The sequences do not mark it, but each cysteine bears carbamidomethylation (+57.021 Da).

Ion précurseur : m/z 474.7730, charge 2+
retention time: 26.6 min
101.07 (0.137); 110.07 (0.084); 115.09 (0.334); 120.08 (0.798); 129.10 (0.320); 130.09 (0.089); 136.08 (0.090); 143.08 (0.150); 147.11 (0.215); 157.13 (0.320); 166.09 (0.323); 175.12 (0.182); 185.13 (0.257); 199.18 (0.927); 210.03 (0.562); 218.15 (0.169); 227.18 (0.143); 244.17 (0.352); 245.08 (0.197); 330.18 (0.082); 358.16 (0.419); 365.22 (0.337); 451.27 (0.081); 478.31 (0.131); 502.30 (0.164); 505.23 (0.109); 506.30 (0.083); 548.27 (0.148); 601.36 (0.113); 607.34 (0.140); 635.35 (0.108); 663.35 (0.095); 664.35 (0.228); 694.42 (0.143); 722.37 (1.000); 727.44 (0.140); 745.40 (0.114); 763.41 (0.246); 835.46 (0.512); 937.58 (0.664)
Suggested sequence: IIDEIFAK
Confidence: 99%
Lower-ranked matches: none
PTMs: none | Molecular formula: C45H73N9O13 | Bonds covered: 7 of 7 | Measured neutral mass: 947.531 Da | Order not shown by the fragments: none
Peak assignments:
101.07 (0.137) unassigned; 110.07 (0.084) unassigned; 115.09 (0.334) unassigned; 120.08 (0.798) immonium F; 129.10 (0.320) y1-H2O; 130.09 (0.089) y1-NH3; 136.08 (0.090) unassigned; 143.08 (0.150) unassigned; 147.11 (0.215) y1; 157.13 (0.320) unassigned; 166.09 (0.323) unassigned; 175.12 (0.182) unassigned; 185.13 (0.257) unassigned; 199.18 (0.927) a2; 210.03 (0.562) unassigned; 218.15 (0.169) y2; 227.18 (0.143) b2; 244.17 (0.352) unassigned; 245.08 (0.197) int(DE); 330.18 (0.082) unassigned; 358.16 (0.419) int(IDE); 365.22 (0.337) y3; 451.27 (0.081) unassigned; 478.31 (0.131) y4; 502.30 (0.164) unassigned; 505.23 (0.109) int(DEIF); 506.30 (0.083) unassigned; 548.27 (0.148) unassigned; 601.36 (0.113) unassigned; 607.34 (0.140) y5; 635.35 (0.108) unassigned; 663.35 (0.095) unassigned; 664.35 (0.228) unassigned; 694.42 (0.143) unassigned; 722.37 (1.000) y6; 727.44 (0.140) unassigned; 745.40 (0.114) unassigned; 763.41 (0.246) unassigned; 835.46 (0.512) y7; 937.58 (0.664) unassigned

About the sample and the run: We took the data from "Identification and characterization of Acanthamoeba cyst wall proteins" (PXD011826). Organism of origin: Acanthamoeba castellanii str. Neff. Cysts bead-beaten, cyst walls purified on Percoll gradient and membrane filtration, reduced, alkylated, trypsin or chymotrypsin digestion; C18 nanoUPLC, 2-40% ACN gradient 40 or 90 min, Q Exactive or Q Exactive HF, data-dependent. Sample details: strain: Neff; material: purified mature cyst walls. The proteins were cleaved with trypsin.